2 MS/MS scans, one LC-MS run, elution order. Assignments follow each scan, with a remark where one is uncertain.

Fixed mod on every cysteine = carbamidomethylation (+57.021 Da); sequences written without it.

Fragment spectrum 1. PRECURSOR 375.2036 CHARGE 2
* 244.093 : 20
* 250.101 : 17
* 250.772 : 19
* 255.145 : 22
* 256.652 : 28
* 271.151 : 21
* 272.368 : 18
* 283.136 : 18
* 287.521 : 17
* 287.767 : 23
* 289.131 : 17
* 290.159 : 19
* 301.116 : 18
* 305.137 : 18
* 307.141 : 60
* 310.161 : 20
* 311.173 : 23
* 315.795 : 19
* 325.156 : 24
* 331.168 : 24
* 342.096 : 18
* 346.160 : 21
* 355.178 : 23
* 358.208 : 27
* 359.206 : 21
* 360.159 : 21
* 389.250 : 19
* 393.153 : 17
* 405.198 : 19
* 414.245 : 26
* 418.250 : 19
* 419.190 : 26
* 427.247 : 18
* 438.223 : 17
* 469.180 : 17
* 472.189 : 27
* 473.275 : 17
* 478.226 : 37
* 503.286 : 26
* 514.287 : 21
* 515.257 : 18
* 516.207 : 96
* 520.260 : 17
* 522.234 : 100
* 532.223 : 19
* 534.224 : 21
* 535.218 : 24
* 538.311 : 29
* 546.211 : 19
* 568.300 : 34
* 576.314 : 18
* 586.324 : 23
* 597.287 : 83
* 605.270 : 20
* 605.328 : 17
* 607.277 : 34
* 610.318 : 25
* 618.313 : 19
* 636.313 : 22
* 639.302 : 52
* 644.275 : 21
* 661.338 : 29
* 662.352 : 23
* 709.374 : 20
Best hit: not identified

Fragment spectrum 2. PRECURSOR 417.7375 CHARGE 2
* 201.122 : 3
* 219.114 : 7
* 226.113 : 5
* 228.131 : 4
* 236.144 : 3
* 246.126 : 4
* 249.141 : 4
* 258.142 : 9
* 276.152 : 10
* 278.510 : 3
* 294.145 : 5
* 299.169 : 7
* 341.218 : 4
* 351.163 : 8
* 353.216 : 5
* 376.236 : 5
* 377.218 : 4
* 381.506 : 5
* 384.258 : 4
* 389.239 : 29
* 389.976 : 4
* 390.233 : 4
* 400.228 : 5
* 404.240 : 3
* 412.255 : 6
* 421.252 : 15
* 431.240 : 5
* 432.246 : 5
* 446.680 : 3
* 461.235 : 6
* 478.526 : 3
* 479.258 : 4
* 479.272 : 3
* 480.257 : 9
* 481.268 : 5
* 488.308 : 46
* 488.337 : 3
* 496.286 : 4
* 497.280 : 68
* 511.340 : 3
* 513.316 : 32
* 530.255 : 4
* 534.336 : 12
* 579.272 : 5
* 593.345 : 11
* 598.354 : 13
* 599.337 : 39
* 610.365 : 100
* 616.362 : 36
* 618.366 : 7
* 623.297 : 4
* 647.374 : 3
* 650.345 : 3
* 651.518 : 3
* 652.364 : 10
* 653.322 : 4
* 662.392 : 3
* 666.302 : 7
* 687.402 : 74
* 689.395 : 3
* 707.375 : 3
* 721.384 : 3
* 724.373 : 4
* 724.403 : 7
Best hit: FAQVLEK
Confidence: very likely
PTMs: none; Backbone bonds with an ion: 5 of 6
Fragment ions:
* 201.122 : 3 ?
* 219.114 : 7 b2+
* 226.113 : 5 ?
* 228.131 : 4 ?
* 236.144 : 3 y4-NH3++
* 246.126 : 4 ?
* 249.141 : 4 ?
* 258.142 : 9 y2-H2O+
* 276.152 : 10 y2+
* 278.510 : 3 ?
* 294.145 : 5 ?
* 299.169 : 7 internal AQV
* 341.218 : 4 internal QVL
* 351.163 : 8 ?
* 353.216 : 5 ?
* 376.236 : 5 ?
* 377.218 : 4 ?
* 381.506 : 5 ?
* 384.258 : 4 ?
* 389.239 : 29 y3+
* 389.976 : 4 ?
* 390.233 : 4 ?
* 400.228 : 5 ?
* 404.240 : 3 ?
* 412.255 : 6 internal AQVL
* 421.252 : 15 ?
* 431.240 : 5 ?
* 432.246 : 5 ?
* 446.680 : 3 ?
* 461.235 : 6 ?
* 478.526 : 3 ?
* 479.258 : 4 ?
* 479.272 : 3 ?
* 480.257 : 9 ?
* 481.268 : 5 ?
* 488.308 : 46 y4+
* 488.337 : 3 ?
* 496.286 : 4 ?
* 497.280 : 68 ?
* 511.340 : 3 ?
* 513.316 : 32 ?
* 530.255 : 4 ?
* 534.336 : 12 ?
* 579.272 : 5 ?
* 593.345 : 11 ?
* 598.354 : 13 y5-H2O+
* 599.337 : 39 y5-NH3+
* 610.365 : 100 ?
* 616.362 : 36 y5+
* 618.366 : 7 ?
* 623.297 : 4 ?
* 647.374 : 3 ?
* 650.345 : 3 ?
* 651.518 : 3 ?
* 652.364 : 10 ?
* 653.322 : 4 ?
* 662.392 : 3 ?
* 666.302 : 7 ?
* 687.402 : 74 y6+
* 689.395 : 3 ?
* 707.375 : 3 ?
* 721.384 : 3 ?
* 724.373 : 4 ?
* 724.403 : 7 ?

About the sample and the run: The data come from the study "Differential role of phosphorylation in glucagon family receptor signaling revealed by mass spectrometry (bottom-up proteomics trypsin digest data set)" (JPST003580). Sampled organism(s): Homo sapiens. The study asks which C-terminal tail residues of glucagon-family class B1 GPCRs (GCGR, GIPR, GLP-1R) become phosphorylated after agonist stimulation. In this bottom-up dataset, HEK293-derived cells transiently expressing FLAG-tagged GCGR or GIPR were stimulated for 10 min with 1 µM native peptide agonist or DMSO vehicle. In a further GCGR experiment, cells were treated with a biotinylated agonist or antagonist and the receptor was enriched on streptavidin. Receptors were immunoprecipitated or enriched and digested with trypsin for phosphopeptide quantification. Sample details: strain: FreeStyle 293-F; material: cells; treatment: biotinylated GCGR agonist; dose: 1 µM; time: 10 min. Proteolysis was carried out with trypsin.